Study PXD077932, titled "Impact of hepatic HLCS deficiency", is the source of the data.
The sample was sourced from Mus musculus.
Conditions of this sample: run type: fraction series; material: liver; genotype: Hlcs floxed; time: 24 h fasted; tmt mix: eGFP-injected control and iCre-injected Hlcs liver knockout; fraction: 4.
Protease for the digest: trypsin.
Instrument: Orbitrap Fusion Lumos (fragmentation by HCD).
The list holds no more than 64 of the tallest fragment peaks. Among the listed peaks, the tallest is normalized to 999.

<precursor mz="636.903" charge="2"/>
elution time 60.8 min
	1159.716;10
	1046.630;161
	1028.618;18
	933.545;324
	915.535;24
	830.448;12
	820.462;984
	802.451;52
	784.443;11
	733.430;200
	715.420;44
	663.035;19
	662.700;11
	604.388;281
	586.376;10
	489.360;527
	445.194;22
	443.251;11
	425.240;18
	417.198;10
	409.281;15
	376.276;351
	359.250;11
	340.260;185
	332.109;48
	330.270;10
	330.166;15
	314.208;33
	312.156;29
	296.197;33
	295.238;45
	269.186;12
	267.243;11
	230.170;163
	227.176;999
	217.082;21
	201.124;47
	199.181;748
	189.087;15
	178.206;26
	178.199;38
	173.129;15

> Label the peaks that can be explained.
internal IS-CO = 173.129 | internal SE-CO = 189.087 | a2 = 199.181 | internal IS = 201.124 | internal SE = 217.082 | b2 = 227.176 | intact tag = 230.170 | internal LIS-H2O = 296.197 | internal ISE-H2O = 312.156 | internal LIS = 314.208 | internal ISE = 330.166 | internal SED = 332.109 | b3 = 340.260 | y1-NH3 = 359.250 | y1 = 376.276 | internal LISE = 443.251 | internal ISED = 445.194 | y2 = 489.360 | y3-H2O = 586.376 | y3 = 604.388 | y4-H2O = 715.420 | y4 = 733.430 | b7 = 784.443 | y5-H2O = 802.451 | y5 = 820.462 | y6-H2O = 915.535 | y6 = 933.545 | y7-H2O = 1028.618 | y7 = 1046.630 | y8 = 1159.716

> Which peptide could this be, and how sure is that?
ILLISEDLK[+229.1629] (confident)

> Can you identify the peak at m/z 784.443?
Peak m/z 784.443 -> b7: the first 7 residues (ILLISED), charge 1+.

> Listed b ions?
b2, b3 and b7.

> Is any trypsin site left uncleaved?
No missed sites.